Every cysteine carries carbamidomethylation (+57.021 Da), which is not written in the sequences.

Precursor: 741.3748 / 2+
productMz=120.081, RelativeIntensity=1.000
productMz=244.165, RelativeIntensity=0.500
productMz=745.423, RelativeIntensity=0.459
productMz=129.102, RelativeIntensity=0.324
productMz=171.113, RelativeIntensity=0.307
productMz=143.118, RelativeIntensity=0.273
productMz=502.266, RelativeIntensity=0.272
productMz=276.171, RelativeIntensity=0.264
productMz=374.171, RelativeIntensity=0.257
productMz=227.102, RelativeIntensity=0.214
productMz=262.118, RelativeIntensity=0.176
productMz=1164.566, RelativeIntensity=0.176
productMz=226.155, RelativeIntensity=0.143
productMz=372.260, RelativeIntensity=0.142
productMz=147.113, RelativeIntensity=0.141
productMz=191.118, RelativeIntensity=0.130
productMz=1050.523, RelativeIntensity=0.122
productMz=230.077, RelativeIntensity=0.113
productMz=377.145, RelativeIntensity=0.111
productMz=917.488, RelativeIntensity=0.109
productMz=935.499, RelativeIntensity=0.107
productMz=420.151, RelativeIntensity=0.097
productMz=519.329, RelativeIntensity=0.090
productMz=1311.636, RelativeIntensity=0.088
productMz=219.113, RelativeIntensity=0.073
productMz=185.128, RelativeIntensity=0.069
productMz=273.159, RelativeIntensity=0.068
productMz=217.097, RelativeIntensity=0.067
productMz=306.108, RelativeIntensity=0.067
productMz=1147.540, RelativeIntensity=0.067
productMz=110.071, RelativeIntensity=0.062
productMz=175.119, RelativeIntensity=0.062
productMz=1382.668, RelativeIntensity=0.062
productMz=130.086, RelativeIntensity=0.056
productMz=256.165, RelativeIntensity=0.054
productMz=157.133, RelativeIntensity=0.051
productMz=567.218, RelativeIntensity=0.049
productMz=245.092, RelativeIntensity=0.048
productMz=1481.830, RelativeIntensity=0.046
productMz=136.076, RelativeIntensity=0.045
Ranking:
#1 VAFNDW(kyn)PEFKPK, probability 0.90
Modifications: oxidation to kynurenine on W6
Calculated mass: 1480.7351 Da
Precursor error: -0.0 ppm
Matched intensity: 91%
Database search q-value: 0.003
Order not shown by the fragments: P7-E8
Assignments: 120.081 -> imm. F; 129.102 -> y1-18; 130.086 -> y1-17; 143.118 -> a2; 147.113 -> y1; 171.113 -> b2; 191.118 -> int. AF-28; 219.113 -> int. AF; 226.155 -> y2-18; 227.102 -> int. PE; 230.077 -> int. ND; 244.165 -> y2; 262.118 -> int. FN; 276.171 -> int. FK; 306.108 -> int. DW(kyn); 372.260 -> y3; 374.171 -> int. PEF; 377.145 -> int. FND; 420.151 -> int. NDW(kyn); 502.266 -> int. PEFK; 519.329 -> y4; 567.218 -> int. FNDW(kyn); 745.423 -> y6; 917.488 -> y7-18; 935.499 -> y7; 1050.523 -> y8; 1147.540 -> y9-17; 1164.566 -> y9; 1311.636 -> y10; 1382.668 -> y11

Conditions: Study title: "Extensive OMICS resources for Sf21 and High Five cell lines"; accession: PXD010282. The study's record names Spodoptera frugiperda and Trichoplusia ni. The digestion used trypsin. Where isotope peaks gave a fragment's charge, it was converted to its singly charged m/z.